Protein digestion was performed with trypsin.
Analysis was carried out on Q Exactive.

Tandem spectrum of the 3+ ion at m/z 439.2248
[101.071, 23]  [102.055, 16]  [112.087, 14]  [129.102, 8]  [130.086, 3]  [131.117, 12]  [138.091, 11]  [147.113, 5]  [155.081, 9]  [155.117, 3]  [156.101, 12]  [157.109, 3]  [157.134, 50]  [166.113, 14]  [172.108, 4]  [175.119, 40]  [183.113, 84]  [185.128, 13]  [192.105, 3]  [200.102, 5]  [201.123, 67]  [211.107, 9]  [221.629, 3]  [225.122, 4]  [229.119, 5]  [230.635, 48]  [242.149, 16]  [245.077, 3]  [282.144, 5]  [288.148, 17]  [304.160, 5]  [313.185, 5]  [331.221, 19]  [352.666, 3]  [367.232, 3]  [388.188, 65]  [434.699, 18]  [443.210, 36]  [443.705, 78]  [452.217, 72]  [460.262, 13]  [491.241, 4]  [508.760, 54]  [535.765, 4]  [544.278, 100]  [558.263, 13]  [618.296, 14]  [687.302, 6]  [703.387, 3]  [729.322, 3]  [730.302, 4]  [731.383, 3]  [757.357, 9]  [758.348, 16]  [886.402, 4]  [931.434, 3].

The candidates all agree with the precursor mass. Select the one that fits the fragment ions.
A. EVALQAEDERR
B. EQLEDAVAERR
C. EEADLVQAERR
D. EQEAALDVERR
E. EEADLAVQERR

Choice A (EVALQAEDERR).

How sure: 99%
Fragment matches: imm. Q (101.07) | a1 (102.06) | imm. R-NH3 (112.09) | y1-H2O (157.11) | internal AL-CO (157.13) | y2 2+ (166.11) | internal QA-CO (172.11) | y1 (175.12) | internal AL (185.13) | internal QA (200.10) | a2 (201.12) | b2-H2O (211.11) | y3-H2O 2+ (221.63) | b2 (229.12) | y3 2+ (230.64) | internal LQ (242.15) | internal ED (245.08) | b3-H2O (282.14) | y4 2+ (288.15) | internal ALQ (313.19) | y2 (331.22) | y5 2+ (352.67) | y6 2+ (388.19) | y7-H2O 2+ (443.21) | y7-NH3 2+ (443.71) | y7 2+ (452.22) | y3 (460.26) | y8 2+ (508.76) | y9-NH3 2+ (535.77) | y9 2+ (544.28) | y4-NH3 (558.26) | y5-NH3 (687.30) | y6-H2O (757.36) | y6-NH3 (758.35) | y7-NH3 (886.40)